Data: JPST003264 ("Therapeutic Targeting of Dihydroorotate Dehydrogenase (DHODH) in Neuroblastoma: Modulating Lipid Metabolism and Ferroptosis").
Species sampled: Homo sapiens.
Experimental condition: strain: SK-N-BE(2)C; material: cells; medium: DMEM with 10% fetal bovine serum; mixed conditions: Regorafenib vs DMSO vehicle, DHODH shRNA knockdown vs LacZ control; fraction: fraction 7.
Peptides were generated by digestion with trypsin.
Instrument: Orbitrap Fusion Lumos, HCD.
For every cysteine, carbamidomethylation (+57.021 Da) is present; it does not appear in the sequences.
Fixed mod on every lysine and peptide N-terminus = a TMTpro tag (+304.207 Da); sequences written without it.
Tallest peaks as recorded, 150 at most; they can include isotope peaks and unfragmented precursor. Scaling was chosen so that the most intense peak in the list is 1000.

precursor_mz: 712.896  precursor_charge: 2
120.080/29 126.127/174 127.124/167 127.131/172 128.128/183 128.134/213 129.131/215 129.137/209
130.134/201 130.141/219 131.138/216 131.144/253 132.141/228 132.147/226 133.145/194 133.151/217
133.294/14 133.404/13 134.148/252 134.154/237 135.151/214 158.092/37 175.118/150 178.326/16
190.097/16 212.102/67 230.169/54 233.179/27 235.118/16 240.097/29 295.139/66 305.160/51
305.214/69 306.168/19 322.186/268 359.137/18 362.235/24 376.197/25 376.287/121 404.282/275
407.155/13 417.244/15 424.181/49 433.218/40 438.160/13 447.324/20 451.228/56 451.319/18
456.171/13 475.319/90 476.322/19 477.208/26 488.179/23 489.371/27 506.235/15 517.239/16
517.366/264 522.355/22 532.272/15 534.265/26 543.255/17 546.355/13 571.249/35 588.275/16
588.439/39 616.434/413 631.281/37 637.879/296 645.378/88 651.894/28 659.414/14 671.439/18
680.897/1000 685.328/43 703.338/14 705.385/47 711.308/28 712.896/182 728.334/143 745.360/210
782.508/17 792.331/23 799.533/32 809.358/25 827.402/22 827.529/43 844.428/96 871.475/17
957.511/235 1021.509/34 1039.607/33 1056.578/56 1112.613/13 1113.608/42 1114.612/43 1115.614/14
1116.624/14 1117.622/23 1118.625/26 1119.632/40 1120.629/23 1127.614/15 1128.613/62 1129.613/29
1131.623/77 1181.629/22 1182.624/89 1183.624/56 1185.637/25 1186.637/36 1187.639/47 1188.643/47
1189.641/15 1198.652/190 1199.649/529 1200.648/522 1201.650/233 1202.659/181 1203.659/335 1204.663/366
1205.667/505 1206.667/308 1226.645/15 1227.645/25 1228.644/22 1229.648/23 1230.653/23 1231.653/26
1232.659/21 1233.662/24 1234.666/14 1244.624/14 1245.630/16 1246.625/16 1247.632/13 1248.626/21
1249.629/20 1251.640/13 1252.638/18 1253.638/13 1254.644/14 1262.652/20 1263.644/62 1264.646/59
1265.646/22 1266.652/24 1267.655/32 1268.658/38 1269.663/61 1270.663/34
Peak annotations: [(175.118, "y1 +R"), (322.186, "y2 +F"), (451.228, "y3 +E"), (809.358, "y6 +PNM(ox)"), (1021.509, "y8 +IV"), (404.282, "b1 +V"), (517.366, "b2 +I"), (616.434, "b3 +V"), (827.529, "b5 +PN"), (158.092, "y1-NH3"), (305.160, "y2-NH3"), (433.218, "y3-H2O"), (534.265, "y4-CH4SO"), (745.360, "y6-CH4SO"), (792.331, "y6-NH3"), (844.428, "y7-CH4SO"), (957.511, "y8-CH4SO"), (1039.607, "b7-CH4SO"), (376.287, "a1"), (489.371, "a2"), (588.439, "a3"), (799.533, "a5"), (680.897, "precursor-CH4SO²⁺"), (712.896, "precursor²⁺"), (359.137, "internal PNM(ox)"), (488.179, "internal PNM(ox)E"), (120.080, "F immonium"), (305.214, "tag ion"), (126.127, "reporter ion"), (127.124, "reporter ion"), (127.131, "reporter ion"), (128.128, "reporter ion"), (128.134, "reporter ion"), (129.131, "reporter ion"), (129.137, "reporter ion"), (130.134, "reporter ion"), (130.141, "reporter ion"), (131.138, "reporter ion"), (131.144, "reporter ion"), (132.141, "reporter ion"), (132.147, "reporter ion"), (133.145, "reporter ion"), (133.151, "reporter ion"), (134.148, "reporter ion"), (134.154, "reporter ion"), (135.151, "reporter ion")]
Top candidate: VIVPNM(ox)EFR 0.99
Elemental formula: C58[13C]7H106N14[15N]2O17S
Theoretical neutral mass: 1423.7818 Da
Matched intensity: 55%
Cleavages seen: 7 of 8
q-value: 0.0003
Protein match: Exportin-2 (CSE1L, P55060)
Taxon: Homo sapiens